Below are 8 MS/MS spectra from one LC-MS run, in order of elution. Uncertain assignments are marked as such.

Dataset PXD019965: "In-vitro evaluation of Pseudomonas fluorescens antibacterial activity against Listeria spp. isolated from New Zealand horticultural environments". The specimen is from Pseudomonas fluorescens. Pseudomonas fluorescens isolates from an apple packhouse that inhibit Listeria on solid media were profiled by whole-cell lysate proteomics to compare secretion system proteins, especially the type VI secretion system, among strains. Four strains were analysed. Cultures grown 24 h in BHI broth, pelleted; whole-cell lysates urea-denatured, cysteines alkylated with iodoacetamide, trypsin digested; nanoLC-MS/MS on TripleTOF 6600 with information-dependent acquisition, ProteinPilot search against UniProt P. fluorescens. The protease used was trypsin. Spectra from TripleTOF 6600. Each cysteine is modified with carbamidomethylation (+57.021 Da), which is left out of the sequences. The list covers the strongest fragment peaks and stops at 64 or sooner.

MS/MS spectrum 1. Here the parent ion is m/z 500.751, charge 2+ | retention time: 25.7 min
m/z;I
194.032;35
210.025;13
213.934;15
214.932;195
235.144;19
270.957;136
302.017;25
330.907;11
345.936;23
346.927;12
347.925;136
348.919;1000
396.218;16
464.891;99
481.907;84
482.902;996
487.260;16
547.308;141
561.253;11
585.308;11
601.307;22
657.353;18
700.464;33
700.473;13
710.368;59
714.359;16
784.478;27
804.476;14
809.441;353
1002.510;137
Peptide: ASNAMITHR - weak
Ions assigned:
657.353	y5
710.368	y6-H2O

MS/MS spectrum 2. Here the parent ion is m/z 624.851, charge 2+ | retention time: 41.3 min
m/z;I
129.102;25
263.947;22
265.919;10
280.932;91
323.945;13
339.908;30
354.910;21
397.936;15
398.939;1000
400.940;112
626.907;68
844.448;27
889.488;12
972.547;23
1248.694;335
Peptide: YLKGELNAKVN - strong
Order not fixed by the main ion series: Y1-L2, G4-A8, K9-N11
Ions assigned:
844.448	y8
889.488	b8
972.547	y9
1248.694	parent

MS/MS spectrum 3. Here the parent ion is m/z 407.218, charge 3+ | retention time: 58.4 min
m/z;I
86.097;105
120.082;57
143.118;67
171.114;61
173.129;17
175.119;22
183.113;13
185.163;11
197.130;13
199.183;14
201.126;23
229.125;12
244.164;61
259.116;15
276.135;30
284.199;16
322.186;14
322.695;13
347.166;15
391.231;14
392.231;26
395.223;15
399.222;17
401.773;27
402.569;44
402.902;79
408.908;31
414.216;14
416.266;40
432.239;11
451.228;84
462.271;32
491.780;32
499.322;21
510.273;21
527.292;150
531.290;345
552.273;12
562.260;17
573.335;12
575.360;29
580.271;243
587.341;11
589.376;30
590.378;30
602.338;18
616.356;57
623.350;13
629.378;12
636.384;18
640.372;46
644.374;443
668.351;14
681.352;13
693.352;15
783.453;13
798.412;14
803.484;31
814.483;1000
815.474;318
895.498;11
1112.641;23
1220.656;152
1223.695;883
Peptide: QRELLEEFR - very strong
Order not fixed by the main ion series: Q1-L4
Ions assigned:
86.097	immonium L/I
120.082	immonium F
175.119	y1
322.186	y2
451.228	y3
510.273	b4-NH3
527.292	b4
562.260	y4-H2O
580.271	y4
623.350	b5-NH3
640.372	b5
693.352	y5

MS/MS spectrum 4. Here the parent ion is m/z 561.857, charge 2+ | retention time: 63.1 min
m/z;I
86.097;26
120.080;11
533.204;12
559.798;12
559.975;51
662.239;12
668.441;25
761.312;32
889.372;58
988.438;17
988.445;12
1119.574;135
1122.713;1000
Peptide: AGGRIPLIIGR - weak
Ions assigned:
86.097	immonium L/I
668.441	y6
1122.713	parent

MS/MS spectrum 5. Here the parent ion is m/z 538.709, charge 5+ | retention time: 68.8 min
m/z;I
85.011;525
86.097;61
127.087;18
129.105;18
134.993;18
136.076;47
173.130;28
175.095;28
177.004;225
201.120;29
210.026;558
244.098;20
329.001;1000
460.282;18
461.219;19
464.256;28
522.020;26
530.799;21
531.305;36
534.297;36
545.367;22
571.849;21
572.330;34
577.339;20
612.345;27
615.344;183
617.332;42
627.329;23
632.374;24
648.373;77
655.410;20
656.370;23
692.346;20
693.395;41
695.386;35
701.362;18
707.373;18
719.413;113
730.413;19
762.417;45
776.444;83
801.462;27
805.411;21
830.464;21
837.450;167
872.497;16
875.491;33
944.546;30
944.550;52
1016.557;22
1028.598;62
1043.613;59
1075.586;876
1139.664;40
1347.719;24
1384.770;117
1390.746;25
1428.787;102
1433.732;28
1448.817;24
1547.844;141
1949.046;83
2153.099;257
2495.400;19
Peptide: LRHAANIPAVVYGGNKPAESVTILAK - strong
Order not fixed by the main ion series: L1-I7, P8-A9, G13-K16, P17-V21, T22-K26
Ions assigned:
86.097	immonium L/I
127.087	b2-NH3^2
136.076	immonium Y
201.120	y2-NH3
460.282	b4-H2O
464.256	b9-NH3^2
545.367	y5
571.849	b11^2
776.444	b7
944.546	b9
1028.598	y10
1043.613	b10
1139.664	y11-NH3
1384.770	y14
1547.844	y15

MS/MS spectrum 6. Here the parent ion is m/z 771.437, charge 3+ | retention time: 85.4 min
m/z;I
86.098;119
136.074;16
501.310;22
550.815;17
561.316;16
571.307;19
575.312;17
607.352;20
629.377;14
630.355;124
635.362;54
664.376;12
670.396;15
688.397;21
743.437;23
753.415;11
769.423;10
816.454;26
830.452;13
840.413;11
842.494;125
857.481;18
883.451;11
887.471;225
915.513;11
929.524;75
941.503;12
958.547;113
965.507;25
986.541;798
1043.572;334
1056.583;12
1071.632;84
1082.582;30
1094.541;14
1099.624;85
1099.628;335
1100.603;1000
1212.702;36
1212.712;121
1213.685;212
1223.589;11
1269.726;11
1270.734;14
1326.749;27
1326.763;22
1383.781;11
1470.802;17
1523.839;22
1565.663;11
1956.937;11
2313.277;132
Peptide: RPVLYSGGGVILGGGSAPLTELAK - strong
Order not fixed by the main ion series: R1-Y5, S6-G8, A17-L19, T20-K24
Ions assigned:
86.098	immonium L/I
136.074	immonium Y
561.316	y5
607.352	y13^2
629.377	b5
635.362	b13^2
830.452	b8
842.494	y8
887.471	b9
929.524	y9
958.547	a10
986.541	b10
1043.572	y11
1071.632	a11
1082.582	b11-NH3
1099.624	b11
1100.603	y12
1212.712	b12
1213.685	y13
1269.726	b13
1270.734	b13 iso1
1326.749	b14
1326.763	y14
1383.781	b15
1470.802	b16
1523.839	b17-H2O
Likely co-fragmented peptide: LIGAPPGYVGYEEGGYLTEAVR, 3+, precursor 771.06. Ions: y5 575.312, y6 688.397, b8 769.423, y9 965.507, y10 1094.541, y11 1223.589, y18 1956.937

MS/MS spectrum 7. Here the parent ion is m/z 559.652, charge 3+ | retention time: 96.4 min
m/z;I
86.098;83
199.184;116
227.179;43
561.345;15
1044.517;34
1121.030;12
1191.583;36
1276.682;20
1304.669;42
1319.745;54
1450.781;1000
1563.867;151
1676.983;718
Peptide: LLMDTLRAEGLGFLK - weak
Ions assigned:
86.098	immonium L/I
199.184	a2
227.179	b2
1319.745	y12
1450.781	y13
1563.867	y14

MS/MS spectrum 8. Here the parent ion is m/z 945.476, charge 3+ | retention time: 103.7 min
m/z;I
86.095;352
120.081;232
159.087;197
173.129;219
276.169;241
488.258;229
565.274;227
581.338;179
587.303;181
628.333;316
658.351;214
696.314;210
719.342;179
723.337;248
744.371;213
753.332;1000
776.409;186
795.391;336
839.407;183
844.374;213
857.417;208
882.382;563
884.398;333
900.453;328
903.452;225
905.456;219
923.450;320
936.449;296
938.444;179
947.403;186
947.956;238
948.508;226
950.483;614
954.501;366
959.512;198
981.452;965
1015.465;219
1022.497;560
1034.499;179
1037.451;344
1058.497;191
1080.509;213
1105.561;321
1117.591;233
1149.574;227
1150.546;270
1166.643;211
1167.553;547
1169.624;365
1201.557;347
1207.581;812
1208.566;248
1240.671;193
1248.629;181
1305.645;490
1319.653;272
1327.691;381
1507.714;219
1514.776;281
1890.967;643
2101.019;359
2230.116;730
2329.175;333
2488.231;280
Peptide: SLFSAVEMAPRDPILGLNEAFNADTR - strong
Order not fixed by the main ion series: S1-A5, M8-A9, P10-I14, N18-A20, F21-D24, T25-R26
Ions assigned:
86.095	immonium L/I
120.081	immonium F
173.129	a2
276.169	y2
488.258	b5-H2O
723.337	y6
936.449	b9
1037.451	y9
1150.546	y10
1207.581	y11
1514.776	b14
2101.019	y19
2230.116	y20
2329.175	y21